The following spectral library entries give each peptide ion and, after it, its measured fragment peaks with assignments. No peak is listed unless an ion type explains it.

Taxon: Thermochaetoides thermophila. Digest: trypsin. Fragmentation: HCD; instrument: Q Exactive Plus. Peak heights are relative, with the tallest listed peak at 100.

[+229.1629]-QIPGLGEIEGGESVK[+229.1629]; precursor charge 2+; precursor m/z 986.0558
230.1694 42 cleaved tag
330.2326 13 a1
358.2275 92 b1
376.2745 42 y1
443.3168 29 a2
454.2288 5 PGLGE internal
471.3113 100 b2
475.3428 9 y2
562.3743 18 y3
691.4169 6 y4
710.4729 6 a5
738.4703 10 b5
748.4393 10 y5
750.9065 26 y13(2+)
805.4602 30 y6
807.4506 10 y14(2+)
916.4908 4 y7-H2O
924.5367 13 b7
934.5035 19 y7
977.0557 13 prec-H2O(2+)
977.5522 18 prec-NH3(2+)
1037.6177 7 b8
1047.5875 16 y8
1048.5820 19 y8+i
1166.6583 8 b9
1176.6208 5 y9
1233.6508 21 y10
1403.7557 10 y12
1482.7911 7 y13-H2O
1500.8071 91 y13
1595.8438 4 b14
1613.8848 11 y14
Certainty: confident

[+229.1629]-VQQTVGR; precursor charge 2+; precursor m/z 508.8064
112.0865 13 imm R-NH3
158.0921 29 y1-NH3
175.1187 83 y1
215.1135 31 y2-NH3
230.1699 100 cleaved tag
232.1396 13 y2
301.2429 27 a1
314.1828 8 y3-NH3
329.2383 40 b1
432.2563 8 y4
457.2957 28 b2
499.8026 22 prec-H2O(2+)
500.2953 32 prec-NH3(2+)
560.3140 12 y5
585.3547 34 b3
658.4119 7 a4
668.3950 14 b4-H2O
686.4022 63 b4
688.3732 67 y6
785.4734 37 b5
842.4955 32 b6
Certainty: confident

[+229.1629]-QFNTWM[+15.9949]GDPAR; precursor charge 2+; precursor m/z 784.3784
159.0910 8 imm W
175.1184 22 y1
230.1694 37 cleaved tag
326.1810 12 y3-NH3
330.2323 6 a1
343.2075 100 y3
358.2278 16 b1
477.2988 4 a2
505.2963 6 b2
601.3304 8 b3-H2O
619.3393 8 b3
692.3889 6 a4
720.3845 10 b4
752.3788 100 prec-CH4SO(2+)
878.4704 19 a5
906.4624 8 b5
989.5004 4 b6-CH4SO
1146.5300 7 y10-CH4SO
1161.5488 45 b8-CH4SO
1225.5446 11 b8
Certainty: confident

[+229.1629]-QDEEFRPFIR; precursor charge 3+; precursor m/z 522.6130
112.0867 8 imm R-NH3
120.0805 23 imm F
158.0919 11 y1-NH3
175.1185 53 y1
230.1696 21 cleaved tag
266.6650 9 y4(2+)
271.1756 7 y2-NH3
358.2291 8 b1
418.2493 100 y6(2+)
435.2704 6 y3
473.2545 55 b2
482.7699 15 y7(2+)
515.2961 6 y4-NH3
517.7581 22 b6(2+)
532.3226 83 y4
547.2917 51 y8(2+)
574.3029 9 a3
602.2972 38 b3
604.8054 8 y9(2+)
639.8182 42 b8(2+)
671.3918 9 y5-NH3
696.3578 24 b9(2+)
703.3448 24 a4
731.3400 76 b4
818.4657 13 y6-NH3
878.4087 9 b5
947.5057 5 y7-NH3
Certainty: confident

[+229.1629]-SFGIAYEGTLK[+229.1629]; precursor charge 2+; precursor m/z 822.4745
120.0805 8 imm F
230.1695 62 cleaved tag
317.2010 16 b1
376.2744 65 y1
464.2692 12 b2
489.3583 10 y2
521.2906 16 b3
572.3955 100 y3-H2O
606.3798 10 a4
629.4163 24 y4-H2O
634.3751 20 b4
647.4280 22 y4
705.4120 21 b5
776.4709 14 y5
813.4688 9 prec-H2O(2+)
813.9680 13 prec-H2O(2+)+i
868.4747 9 b6
939.5321 16 y6
997.5176 15 b7
1010.5715 27 y7
1155.5862 8 b9
1180.6737 13 y9
1327.7507 8 y10
Certainty: confident

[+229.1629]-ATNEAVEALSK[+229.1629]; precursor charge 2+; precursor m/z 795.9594
230.1697 100 cleaved tag
273.2114 22 a1
301.2063 44 b1
374.2594 6 a2
376.2747 38 y1
402.2528 20 b2
463.3070 52 y2
516.2974 19 b3
576.3904 27 y3
617.3442 16 a4
645.3396 55 b4
647.4284 48 y4
688.3848 9 a5
716.3770 56 b5
776.4709 53 y5
786.9542 47 prec-H2O(2+)
787.4501 82 prec-NH3(2+)
815.4442 50 b6
875.5389 35 y6
916.4878 7 a7
944.4875 56 b7
946.5760 39 y7
1015.5253 45 b8
1075.6179 17 y8
1128.6058 36 b9
1189.6595 23 y9
1215.6429 16 b10
1290.7090 35 y10
Certainty: confident